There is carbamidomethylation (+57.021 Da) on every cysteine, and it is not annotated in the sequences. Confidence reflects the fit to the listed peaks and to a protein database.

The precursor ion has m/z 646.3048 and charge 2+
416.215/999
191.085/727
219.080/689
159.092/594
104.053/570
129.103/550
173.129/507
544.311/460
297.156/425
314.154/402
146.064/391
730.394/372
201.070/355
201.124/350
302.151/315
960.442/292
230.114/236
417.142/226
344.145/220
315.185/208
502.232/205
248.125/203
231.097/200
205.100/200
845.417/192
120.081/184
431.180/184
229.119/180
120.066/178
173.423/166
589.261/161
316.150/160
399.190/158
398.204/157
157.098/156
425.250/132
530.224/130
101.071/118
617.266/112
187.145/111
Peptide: MSLDDWKPAQT
ID confidence: almost certain
Modified residues: none | Calculated mass: 1290.5914 Da | Intensity explained: 79% | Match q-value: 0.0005 | Peptide ends: one end was not made by the enzyme
What each peak is:
y1 120.07
y2 248.13
y4 416.22
y5 544.31
y6 730.39
y7 845.42
y8 960.44
b2 219.08
y2-H2O 230.11
y2-NH3 231.10
y4-H2O 398.20
y4-NH3 399.19
b2-H2O 201.07
b3-H2O 314.15
a2 191.09
int. SL-CO 173.13
int. SL 201.12
int. LD 229.12
int. PAQ 297.16
int. WK 315.19
int. SLD 316.15
int. LDD 344.15
int. DDW 417.14
int. KPAQ 425.25
int. SLDD 431.18
int. LDDW 530.22
imm Q 101.07
imm M 104.05
imm W 159.09

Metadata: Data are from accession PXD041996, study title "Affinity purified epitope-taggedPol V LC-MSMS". Sampled organism(s): Arabidopsis thaliana. Recorded for this sample: strain: T87 cell line; material: cultured cells; genotype: stably expressing 3xFLAG-10xHis-NRPE1 and GFP; extract: anti-FLAG affinity purified Pol V complex; medium: JPL3 medium. The proteins underwent trypsin digestion. Which instrument and fragmentation? Q Exactive and HCD.